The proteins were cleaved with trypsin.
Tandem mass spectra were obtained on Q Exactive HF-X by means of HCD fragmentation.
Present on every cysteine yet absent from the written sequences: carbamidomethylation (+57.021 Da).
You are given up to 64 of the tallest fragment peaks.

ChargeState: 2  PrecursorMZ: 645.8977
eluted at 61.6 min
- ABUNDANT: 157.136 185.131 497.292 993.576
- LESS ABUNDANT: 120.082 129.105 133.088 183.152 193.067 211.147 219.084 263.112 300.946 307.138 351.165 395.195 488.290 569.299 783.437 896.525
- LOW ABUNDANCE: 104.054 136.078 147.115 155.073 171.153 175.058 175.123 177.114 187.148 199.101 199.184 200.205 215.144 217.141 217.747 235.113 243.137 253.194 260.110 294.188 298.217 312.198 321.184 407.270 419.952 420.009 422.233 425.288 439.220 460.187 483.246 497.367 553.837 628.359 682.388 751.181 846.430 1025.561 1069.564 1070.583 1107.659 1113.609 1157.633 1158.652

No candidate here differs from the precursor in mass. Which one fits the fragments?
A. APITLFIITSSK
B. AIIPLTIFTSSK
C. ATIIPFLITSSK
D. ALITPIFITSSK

AIIPLTIFTSSK, option B. Matches among the b and y ions: 2 for A, 11 for B, 2 for C and 8 for D.

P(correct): 99%
Annotated peaks:
Imm-F 120.082
y1-H2O 129.105
y1 147.115
a2 157.136
internal IP-CO 183.152
b2 185.131
internal LT-CO 187.148
internal IP 211.147
internal LT 215.144
internal PLT-H2O 294.188
b3 298.217
internal PLT 312.198
y3 321.184
y4 422.233
y9-H2O++ 488.290
y9++ 497.292
y10++ 553.837
y5 569.299
y6 682.388
y7 783.437
y8 896.525
y9 993.576